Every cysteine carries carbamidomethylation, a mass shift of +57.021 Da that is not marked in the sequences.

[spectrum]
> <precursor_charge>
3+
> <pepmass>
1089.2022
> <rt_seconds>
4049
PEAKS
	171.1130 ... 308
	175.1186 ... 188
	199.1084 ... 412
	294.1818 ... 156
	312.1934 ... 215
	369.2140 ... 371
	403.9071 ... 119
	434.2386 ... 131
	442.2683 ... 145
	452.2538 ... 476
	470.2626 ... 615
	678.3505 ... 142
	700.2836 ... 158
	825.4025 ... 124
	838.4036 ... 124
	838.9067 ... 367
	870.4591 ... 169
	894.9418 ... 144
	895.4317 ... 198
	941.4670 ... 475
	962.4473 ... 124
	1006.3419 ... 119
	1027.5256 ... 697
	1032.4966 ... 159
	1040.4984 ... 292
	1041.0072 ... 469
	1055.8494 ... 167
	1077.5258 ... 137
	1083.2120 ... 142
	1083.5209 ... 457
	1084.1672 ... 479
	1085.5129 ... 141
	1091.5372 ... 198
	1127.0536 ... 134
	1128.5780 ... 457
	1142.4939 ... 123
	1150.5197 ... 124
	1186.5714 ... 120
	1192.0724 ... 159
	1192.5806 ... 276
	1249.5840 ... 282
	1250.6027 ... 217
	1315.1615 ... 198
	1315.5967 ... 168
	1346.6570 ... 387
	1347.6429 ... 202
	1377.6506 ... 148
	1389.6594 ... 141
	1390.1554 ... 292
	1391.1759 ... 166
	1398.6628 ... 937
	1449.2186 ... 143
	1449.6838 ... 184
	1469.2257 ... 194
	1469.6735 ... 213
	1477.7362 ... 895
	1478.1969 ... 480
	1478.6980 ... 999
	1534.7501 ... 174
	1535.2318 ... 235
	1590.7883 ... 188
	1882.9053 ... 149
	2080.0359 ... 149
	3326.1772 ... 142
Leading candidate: TPIGTPAMNMATPTPGHIMSMTPEQLQAWR
Estimated confidence: very likely
Runners-up: none found
Mods: none; Chemical formula: C141H225N39O42S4; Theoretical neutral mass: 3264.5552 Da; Mass error: +9.0 ppm; Share of listed intensity explained: 51%; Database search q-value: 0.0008; Source protein: Splicing factor 3B subunit 1 (SF3B1, O75533); Position in protein: 358-387; Organism: Homo sapiens; Neutral mass: 3264.585 Da
Explained peaks: 1398.6628 -> y25²⁺; 1027.5256 -> y8; 470.2626 -> b5; 452.2538 -> b5-H2O; 941.4670 -> y16²⁺; 1041.0072 -> y18²⁺+i; 1083.5209 -> precursor-NH3³⁺; 1128.5780 -> y9; 199.1084 -> b2; 1346.6570 -> y11; 369.2140 -> b4; 171.1130 -> a2; 1040.4984 -> y18²⁺; 1390.1554 -> y25-NH3²⁺; 1192.5806 -> y21²⁺+i; 312.1934 -> b3; 175.1186 -> y1; 1590.7883 -> y13; 1192.0724 -> y21²⁺; 294.1818 -> b3-H2O; 2080.0359 -> y18; 442.2683 -> a5; 894.9418 -> b18²⁺; 1085.5129 -> b11; 1389.6594 -> y25-H2O²⁺; 838.4036 -> b17²⁺; 1186.5714 -> b12

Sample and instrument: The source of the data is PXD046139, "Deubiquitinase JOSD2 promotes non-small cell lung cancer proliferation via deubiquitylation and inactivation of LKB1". The origin of the sample is Homo sapiens. Conditions of this sample: material: cell lysate affinity pull-down. The protein sample was treated with trypsin for digestion. Instrument: Q Exactive Plus (fragmentation by HCD).